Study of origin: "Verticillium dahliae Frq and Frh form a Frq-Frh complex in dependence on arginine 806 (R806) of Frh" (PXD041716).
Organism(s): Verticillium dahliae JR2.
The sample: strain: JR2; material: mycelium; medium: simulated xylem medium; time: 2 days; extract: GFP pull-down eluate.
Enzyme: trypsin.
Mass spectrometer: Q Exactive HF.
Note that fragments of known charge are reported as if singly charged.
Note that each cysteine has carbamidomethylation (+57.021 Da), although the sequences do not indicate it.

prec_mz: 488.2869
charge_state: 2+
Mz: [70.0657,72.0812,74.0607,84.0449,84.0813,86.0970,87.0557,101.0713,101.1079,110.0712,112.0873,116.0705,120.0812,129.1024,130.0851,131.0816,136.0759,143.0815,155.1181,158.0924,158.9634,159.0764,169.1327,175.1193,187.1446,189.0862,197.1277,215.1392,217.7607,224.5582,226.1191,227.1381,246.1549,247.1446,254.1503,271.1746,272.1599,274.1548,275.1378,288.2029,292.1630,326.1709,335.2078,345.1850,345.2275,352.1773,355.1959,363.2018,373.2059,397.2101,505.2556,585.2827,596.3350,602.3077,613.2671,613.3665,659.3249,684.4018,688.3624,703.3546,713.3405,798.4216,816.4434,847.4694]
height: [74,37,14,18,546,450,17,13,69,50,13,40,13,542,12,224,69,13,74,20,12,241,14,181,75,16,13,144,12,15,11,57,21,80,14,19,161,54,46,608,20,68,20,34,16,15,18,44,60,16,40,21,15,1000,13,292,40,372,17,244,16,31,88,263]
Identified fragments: y1 +R (175.1193) | y2 +L (288.2029) | y5 +PLD (613.3665) | y6 +A (684.4018) | y7 +Y (847.4694) | b2 +KY (292.1630) | b3 +A (363.2018) | b6 +PLD (688.3624) | y1-17 (158.0924) | y2-17 (271.1746) | y5-17 (596.3350) | b2-18 (274.1548) | b2-17 (275.1378) | a1 (101.1079) | a3 (335.2078) | int. PLD (326.1709) | int. APLD (397.2101) | P immonium (70.0657) | K-17 immonium (84.0813) | L/I immonium (86.0970) | R-17 immonium (112.0873) | Y immonium (136.0759)
Sequence: KYAPLDLR
Est. probability: 98%
PTMs: none
Formula: C45H74N12O12
Calculated mass: 974.5549 Da
Precursor mass error: +4.4 ppm
Matched intensity: 48%
Backbone bonds with an ion: 5 of 7
Residues whose order the peaks leave open: P4-D6